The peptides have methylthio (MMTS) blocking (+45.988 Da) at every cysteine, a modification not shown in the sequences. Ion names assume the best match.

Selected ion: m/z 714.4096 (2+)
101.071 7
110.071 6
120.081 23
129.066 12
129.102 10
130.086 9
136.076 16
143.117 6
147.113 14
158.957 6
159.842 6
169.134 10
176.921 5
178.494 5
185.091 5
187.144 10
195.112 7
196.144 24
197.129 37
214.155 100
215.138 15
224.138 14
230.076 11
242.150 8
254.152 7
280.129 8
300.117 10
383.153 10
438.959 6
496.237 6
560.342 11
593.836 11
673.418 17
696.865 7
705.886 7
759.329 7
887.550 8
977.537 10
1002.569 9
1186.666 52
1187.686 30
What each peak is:
147.113	y1 +K
560.342	y5
673.418	y6 +L
887.550	y8 +TI
1002.569	y9 +D
1186.666	y11 +PS
593.836	y11²⁺
242.150	b2 +QI
129.102	y1-H2O
130.086	y1-NH3
224.138	b2-H2O
101.071	a1
214.155	a2
705.886	parent-NH3²⁺
185.091	internal-PS
187.144	internal-TI-CO
197.129	internal-TI-H2O
215.138	internal-TI
300.117	internal-PSD
Assignment: QIPSDTILATQLK - 0.99
Matched intensity: 61%
Bonds covered: 6 of 12
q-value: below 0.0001
Observed mass: 1426.805 Da
Stretches of unproven order: Q1-I2, P3-S4, T6-I7, A9-L12

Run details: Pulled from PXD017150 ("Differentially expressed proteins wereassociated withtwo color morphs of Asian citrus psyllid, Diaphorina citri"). Sampled organism(s): Diaphorina citri. The enzyme used for digestion was trypsin. Tandem mass spectra were obtained on Q Exactive.